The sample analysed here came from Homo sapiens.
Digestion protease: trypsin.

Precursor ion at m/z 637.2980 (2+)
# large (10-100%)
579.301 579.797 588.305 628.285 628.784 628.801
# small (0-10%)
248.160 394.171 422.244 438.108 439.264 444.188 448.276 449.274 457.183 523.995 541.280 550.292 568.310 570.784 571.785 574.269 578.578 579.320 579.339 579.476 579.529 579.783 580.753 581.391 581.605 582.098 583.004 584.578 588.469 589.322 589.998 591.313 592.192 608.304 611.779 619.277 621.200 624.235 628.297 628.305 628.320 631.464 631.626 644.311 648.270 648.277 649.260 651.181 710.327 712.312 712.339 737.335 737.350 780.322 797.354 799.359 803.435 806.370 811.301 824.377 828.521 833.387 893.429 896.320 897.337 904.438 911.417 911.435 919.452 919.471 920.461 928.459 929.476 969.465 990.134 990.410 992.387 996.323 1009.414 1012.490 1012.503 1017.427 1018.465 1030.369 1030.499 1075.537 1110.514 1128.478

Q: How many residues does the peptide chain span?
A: 10 residues long.

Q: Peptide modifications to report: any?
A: Yes: phosphorylation on S4 and carbamidomethylation on C6.

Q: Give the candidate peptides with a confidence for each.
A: QKLS[Phospho]EC[Carbamidomethyl]SLTK [99%]

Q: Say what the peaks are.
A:
| m/z | ion |
|---|---|
| 628.784 | parent-NH3++ |
| 588.305 | parent-H3PO4++ |
| 608.304 | y5+ |
| 919.452 | y8-H3PO4+ |
| 737.350 | y6+ |
| 568.310 | b5-H3PO4+ |
| 1017.427 | y8+ |
| 628.297 | parent-H2O++ |
| 806.370 | y7-H3PO4+ |
| 649.260 | b5-NH3+ |
| 439.264 | b4-H3PO4+ |
| 457.183 | b7++ |
| 648.277 | b5-H2O+ |
| 928.459 | b8-H3PO4+ |
| 1128.478 | y9-NH3+ |
| 1009.414 | b8-NH3+ |
| 896.320 | b7-NH3+ |
| 248.160 | y2+ |
| 448.276 | y4+ |